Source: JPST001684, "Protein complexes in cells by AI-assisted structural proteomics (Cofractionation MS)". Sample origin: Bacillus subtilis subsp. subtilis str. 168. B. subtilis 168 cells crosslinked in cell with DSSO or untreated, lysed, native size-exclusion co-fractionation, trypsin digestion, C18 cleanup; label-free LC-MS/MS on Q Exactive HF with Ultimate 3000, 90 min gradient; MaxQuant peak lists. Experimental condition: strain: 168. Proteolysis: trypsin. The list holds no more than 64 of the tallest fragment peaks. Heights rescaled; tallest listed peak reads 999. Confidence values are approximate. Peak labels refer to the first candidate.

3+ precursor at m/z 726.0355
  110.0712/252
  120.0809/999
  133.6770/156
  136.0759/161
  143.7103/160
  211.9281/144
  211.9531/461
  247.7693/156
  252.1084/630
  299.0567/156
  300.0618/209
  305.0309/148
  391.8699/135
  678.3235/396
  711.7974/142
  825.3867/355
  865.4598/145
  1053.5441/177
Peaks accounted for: 865.4598 (y7), 1053.5441 (y9), 252.1084 (b2), 678.3235 (b6), 825.3867 (b7), 110.0712 (immonium H), 120.0809 (immonium F)
Putative peptide: HNPTIDFLNASTFSELIEK (good)
PTMs: none
Formula: C98H150N24O32
Calculated mass: 2175.0848 Da
Share of listed intensity explained: 59%
Backbone bonds with an ion: 5 of 18
From protein: Type II restriction enzyme BsuMI component YdiS (ydiS, O34885)
Taxon: Bacillus subtilis
Neutral mass: 2175.085 Da